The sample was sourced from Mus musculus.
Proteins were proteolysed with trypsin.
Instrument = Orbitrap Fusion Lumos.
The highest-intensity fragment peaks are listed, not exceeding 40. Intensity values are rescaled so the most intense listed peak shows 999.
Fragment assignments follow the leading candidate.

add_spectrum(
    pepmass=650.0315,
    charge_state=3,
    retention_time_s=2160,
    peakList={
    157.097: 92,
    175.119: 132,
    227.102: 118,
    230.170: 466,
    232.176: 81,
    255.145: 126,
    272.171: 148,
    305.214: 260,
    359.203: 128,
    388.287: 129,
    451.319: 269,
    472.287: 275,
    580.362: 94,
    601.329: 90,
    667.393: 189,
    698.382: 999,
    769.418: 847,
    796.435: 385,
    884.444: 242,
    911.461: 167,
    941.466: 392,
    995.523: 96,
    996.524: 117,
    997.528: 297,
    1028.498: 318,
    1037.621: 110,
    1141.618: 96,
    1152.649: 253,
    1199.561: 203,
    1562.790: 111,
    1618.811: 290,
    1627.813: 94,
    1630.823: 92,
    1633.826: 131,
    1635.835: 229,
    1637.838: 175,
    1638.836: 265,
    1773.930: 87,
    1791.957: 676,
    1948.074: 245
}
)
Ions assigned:
| m/z | ion |
|---|---|
| 451.319 | y1 |
| 580.362 | y2 |
| 667.393 | y3 |
| 796.435 | y4 |
| 911.461 | y5 |
| 1037.621 | b4 |
| 1152.649 | b5 |
| 1948.074 | parent |
| 305.214 | whole tag |
Likeliest peptide: [TMTpro]-GK[TMTpro]NEN[Deamidated]ESEK[TMTpro], probability 99%
Mods: a TMTpro tag on the N-terminus, a TMTpro tag on K2, deamidation on N5 and a TMTpro tag on K9 | Calculated mass: 1947.0731 Da | Intensity explained: 21% | Bonds covered: 5 of 8 | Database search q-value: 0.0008 | Order not fixed by the main ion series: G1-E4